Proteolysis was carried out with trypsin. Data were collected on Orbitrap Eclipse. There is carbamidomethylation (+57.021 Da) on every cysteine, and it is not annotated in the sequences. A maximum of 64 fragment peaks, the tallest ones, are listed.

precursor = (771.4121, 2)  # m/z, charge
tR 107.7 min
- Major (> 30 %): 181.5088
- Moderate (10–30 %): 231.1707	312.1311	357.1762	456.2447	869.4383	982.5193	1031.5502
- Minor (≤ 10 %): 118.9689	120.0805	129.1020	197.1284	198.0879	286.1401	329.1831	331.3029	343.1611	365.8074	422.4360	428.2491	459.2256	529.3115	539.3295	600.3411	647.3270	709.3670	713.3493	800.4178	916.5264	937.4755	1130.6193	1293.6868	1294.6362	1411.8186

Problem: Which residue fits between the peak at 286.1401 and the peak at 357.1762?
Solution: Gap of 71.0361 observed, consistent with residue mass 71.0371 for alanine (A).

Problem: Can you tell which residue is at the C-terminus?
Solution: Leucine or isoleucine (L/I)

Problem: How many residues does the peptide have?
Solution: 15 residues.

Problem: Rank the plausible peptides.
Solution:
* LGDAVEQGVINNTVL, very high

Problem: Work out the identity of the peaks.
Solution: y2 = 231.17; b3 = 286.14; b4 = 357.18; b5 = 456.24; b7 = 713.35; b9 = 869.44; b10 = 982.52; y4-H2O = 428.25; b13-NH3 = 1294.64; a4 = 329.18; int GDAV = 343.16